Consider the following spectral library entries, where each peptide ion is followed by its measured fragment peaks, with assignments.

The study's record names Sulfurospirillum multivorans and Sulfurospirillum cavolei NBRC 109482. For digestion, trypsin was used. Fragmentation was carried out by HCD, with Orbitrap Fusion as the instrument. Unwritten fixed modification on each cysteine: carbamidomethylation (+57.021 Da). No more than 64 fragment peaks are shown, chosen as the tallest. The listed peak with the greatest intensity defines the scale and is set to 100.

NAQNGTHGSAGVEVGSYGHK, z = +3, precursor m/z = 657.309
110.071  12 = H immonium
129.102  9 = y1-H2O
136.076  5 = Y immonium
141.066  15
147.113  7 = y1
158.092  63 = a2
186.087  41 = b2
195.088  5 = int. HG
200.103  5 = int. AQ
201.123  7 = int. VE-CO
229.118  5 = int. VE
250.119  10
266.161  5 = y2-H2O
280.093  5
284.172  12 = y2
296.135  4 = b3-H2O
297.119  7 = b3-NH3
314.146  19 = b3
324.659  6 = y6^2
341.193  15 = y3
374.193  12 = y7^2
429.709  18 = y8-H2O^2
438.714  6 = y8^2
474.210  5
498.219  7 = b11^2
502.205  8
504.257  12 = y4
533.755  7
591.289  16 = y5
630.300  11 = y6-H2O
648.311  100 = y6
692.835  16 = y14^2
729.369  5 = y7-H2O
743.359  5 = y15^2
747.380  59 = y7
771.870  19 = y16^2
819.888  7 = y17-H2O^2
820.381  12 = y17-NH3^2
828.892  28 = y17^2
829.389  41 = y17^2 iso1
858.412  14 = y8-H2O
875.404  11
876.424  50 = y8
883.916  15 = y18-H2O^2
884.410  50 = y18-NH3^2
892.920  14 = y18^2
910.403  6
924.426  6
924.923  10
928.439  7 = y19^2
928.939  10 = y19^2 iso1
933.432  30
933.930  40
975.491  6 = y9
978.404  9 = b11-NH3
980.534  5
995.431  22 = b11
1014.504  5 = y10-H2O
1032.512  17 = y10
1094.499  10 = b12
1103.550  8 = y11
1190.581  7 = y12
1223.542  10 = b13
1247.603  16 = y13
Est. probability: 0.99

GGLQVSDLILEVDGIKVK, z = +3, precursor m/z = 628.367
129.102  26 = y1-H2O
130.086  8 = y1-NH3
136.076  32
143.118  13
147.113  15 = y1
159.092  32
183.113  17
199.181  11 = int. LI-CO
200.139  23 = a3
201.123  8
215.139  8 = int. LE-CO
227.176  10 = int. LI
228.134  51 = b3
237.123  91
242.150  23 = int. LQ
243.134  10 = int. LE
245.161  17
246.181  11 = y2
265.118  9
267.149  26
295.144  10
302.135  19 = int. VSD
316.150  41 = int. SDL
325.151  8
342.202  9 = int. DLI
351.203  10
356.193  18 = b4
374.276  24 = y3
387.224  10
410.171  28
410.240  8
413.167  20
415.219  21 = int. VSDL
429.235  21 = int. SDLI
474.244  8
500.806  10 = y9^2
526.251  17
528.303  10
544.382  36 = y5
557.348  8 = y10^2
621.311  28
639.334  8
649.294  9
659.410  34 = y6
714.920  33 = y13^2
734.396  33
748.364  8
758.478  44 = y7
764.454  29 = y14^2
819.402  9
819.478  15 = y15-H2O^2
819.974  26 = y15-NH3^2
828.485  9 = y15^2
847.480  11
854.503  8
869.510  9 = y8-H2O
887.521  64 = y8
947.460  15
949.537  12
962.507  35
1000.605  100 = y9
1112.600  11
1113.689  29 = y10
1428.833  10 = y13
Est. probability: 0.99

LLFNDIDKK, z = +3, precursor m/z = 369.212
103.054  28
120.081  69 = F immonium
129.102  100 = y1-H2O
129.594  9 = y2-NH3^2
130.086  22 = y1-NH3
147.113  41 = y1
165.102  5
173.454  6
175.087  5
175.119  10
199.181  100 = a2
201.123  16 = int. DI-CO
202.082  6 = int. ND-CO
209.092  9
217.097  34
226.119  38
227.176  22 = b2
229.118  9 = int. DI
230.077  34 = int. ND
233.165  71 = int. LF-CO
234.124  8 = int. FN-CO
237.135  4
244.129  41 = int. DK
245.092  15
257.197  16 = y2-H2O
258.181  8 = y2-NH3
261.160  12 = int. LF
262.119  25 = int. FN
262.140  5
275.208  93 = y2
298.140  5
326.135  6
343.161  18 = int. NDI
344.146  5 = int. DID
357.214  5 = int. IDK
360.119  8
361.183  11
366.698  4 = y6^2
372.224  11 = y3-H2O
377.146  40 = int. FND
390.235  48 = y3
407.240  7
440.233  13 = y7^2
441.162  5
445.209  11
446.261  9
458.189  16 = int. NDID
462.235  6
474.268  16
485.309  5 = y4-H2O
490.230  9 = int. LFND
503.319  33 = y4
600.336  7 = y5-H2O
604.294  6
605.258  6
618.346  46 = y5
697.352  5
714.379  7 = y6-H2O
715.363  29 = y6-NH3
732.390  87 = y6
743.358  10
751.364  5
862.430  4 = y7-NH3
879.459  30 = y7
Est. probability: 0.99

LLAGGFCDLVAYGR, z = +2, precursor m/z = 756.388
120.081  17 = F immonium
129.102  9
133.043  3 = C(cam) immonium
136.076  11 = Y immonium
147.113  4
157.134  6 = int. LA-CO
173.454  7
175.119  9 = y1
177.102  4
185.129  6 = int. LA
186.087  7 = int. AGG
199.181  100 = a2
200.139  4
217.137  12
227.176  75 = b2
228.134  5
232.141  30 = y2
242.150  6 = int. LAG
245.132  4
271.177  3
276.065  3 = int. CD
284.197  4 = int. LVA
285.156  3
298.213  10 = b3
299.172  8 = int. LAGG
302.153  9
305.161  15
333.156  6 = int. AGGF
384.261  3
389.149  4 = int. CDL
395.204  26 = y3
401.219  3
418.245  6
446.240  5
466.241  67 = y4
477.230  5 = y8^2
531.330  5
537.177  3
550.764  3 = y9^2
565.310  38 = y5
608.215  4
625.336  3
643.305  5 = y12^2
678.395  34 = y6
721.299  5
793.422  36 = y7
820.368  5
834.384  3 = b8
867.416  4
953.452  68 = y8
982.443  6
983.445  9
1015.574  4
1016.577  4
1063.603  3
1095.526  4
1096.530  8
1100.521  22 = y9
1127.601  6
1157.542  31 = y10
1214.563  77 = y11
1266.635  8
1285.601  98 = y12
1398.686  3 = y13
Est. probability: 0.99

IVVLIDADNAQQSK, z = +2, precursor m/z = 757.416
110.071  10
120.081  5
129.102  19 = y1-H2O
130.086  6 = y1-NH3
133.043  5
136.076  10
143.118  4
147.113  15 = y1
159.092  6
173.453  14
175.119  11
185.165  58 = a2
197.128  4
199.144  5 = int. VV
199.180  7 = int. LI-CO
201.123  4 = int. ID-CO
213.160  100 = b2
225.098  5
227.175  6 = int. LI
229.118  4 = int. ID
234.145  10 = y2
246.181  4
249.160  5
267.207  6
312.228  70 = b3
326.244  11 = int. VLI
328.186  4
338.183  4
345.177  5 = y3-NH3
362.203  9 = y3
392.181  4
397.317  11 = a4
425.312  23 = b4
439.328  6
455.249  5
473.236  5 = y4-NH3
485.251  7
486.241  6
490.262  10 = y4
561.300  9 = y5
578.276  4
583.792  4
598.335  5
660.313  7
675.343  15 = y6
695.328  7
745.363  4
790.369  15 = y7
801.905  4
845.394  9
854.452  5
861.407  25 = y8
908.450  5
908.953  7
916.432  21
959.407  6 = y9-NH3
976.434  76 = y9
1004.460  5
1018.489  13
1029.515  8
1089.518  54 = y10
1155.542  4
1202.602  32 = y11
1301.670  24 = y12
Est. probability: 0.99

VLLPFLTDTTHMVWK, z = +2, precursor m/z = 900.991
110.071  5 = H immonium
120.081  9 = F immonium
129.102  11 = y1-H2O
130.086  6 = y1-NH3
136.076  9
147.113  14 = y1
159.092  6 = W immonium
173.450  5
173.455  5
175.119  4
183.149  3 = int. LP-CO
185.165  38 = a2
197.129  3 = int. LT-H2O
199.181  11 = int. LL-CO
201.123  4
211.144  5 = int. LP
213.160  87 = b2
215.139  4 = int. LT
217.133  25 = int. PF-CO
227.175  5 = int. LL
228.134  5
233.165  3
243.134  3
244.166  4
245.128  33 = int. PF
281.222  3
316.165  4 = y2-NH3
326.244  9 = b3
333.192  28 = y2
341.218  3
358.213  20 = int. LPF
432.261  7 = y3
441.250  3
457.281  4
459.260  3 = int. PFLT
522.745  4
563.301  8 = y4
570.366  6 = b5
572.279  3
574.288  6 = int. PFLTD
616.311  10 = y10^2
685.299  3
687.277  4
689.846  9 = y11^2
700.361  8 = y5
729.367  10 = y12-H2O^2
738.372  100 = y12^2
786.347  9
790.447  4
794.914  23 = y13^2
801.409  6 = y6
913.442  6
972.424  3
1017.484  15 = y8
1044.483  13
1085.511  3
1118.531  45 = y9
1143.552  25
1231.616  27 = y10
1256.643  3
1329.631  8
1378.683  13 = y11
1475.737  54 = y12
1588.825  3 = y13
Est. probability: 0.99